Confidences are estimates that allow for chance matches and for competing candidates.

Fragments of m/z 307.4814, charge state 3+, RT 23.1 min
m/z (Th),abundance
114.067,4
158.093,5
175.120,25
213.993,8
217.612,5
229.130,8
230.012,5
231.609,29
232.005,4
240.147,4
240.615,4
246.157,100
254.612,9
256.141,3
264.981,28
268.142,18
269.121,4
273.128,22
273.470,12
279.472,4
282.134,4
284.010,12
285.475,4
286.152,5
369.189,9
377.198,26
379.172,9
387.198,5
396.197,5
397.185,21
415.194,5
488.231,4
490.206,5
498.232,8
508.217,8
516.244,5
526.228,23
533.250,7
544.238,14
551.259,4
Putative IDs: {"EREEMAR": 0.99}
Chemical formula: C35H61N13O14S; Mass error: +4.6 ppm; Matched intensity: 56%; Backbone bonds with an ion: 6 of 6; From protein: V-type proton ATPase subunit C 2 (ATP6V1C2, Q8NEY4); Residues: 260-266; Organism: Homo sapiens; Order not fixed by the main ion series: none
Annotated peaks: 158.093 is y1-NH3; 175.120 is y1; 229.130 is y2-NH3; 246.157 is y2; 268.142 is b2-H2O; 286.152 is b2; 377.198 is y3; 387.198 is a3; 396.197 is y6^2+; 397.185 is b3-H2O; 415.194 is b3; 488.231 is y4-H2O; 516.244 is a4; 526.228 is b4-H2O; 544.238 is b4

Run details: In terms of species, the sample is from Homo sapiens. Cleavage enzyme: trypsin. The peptide ions were fragmented by HCD.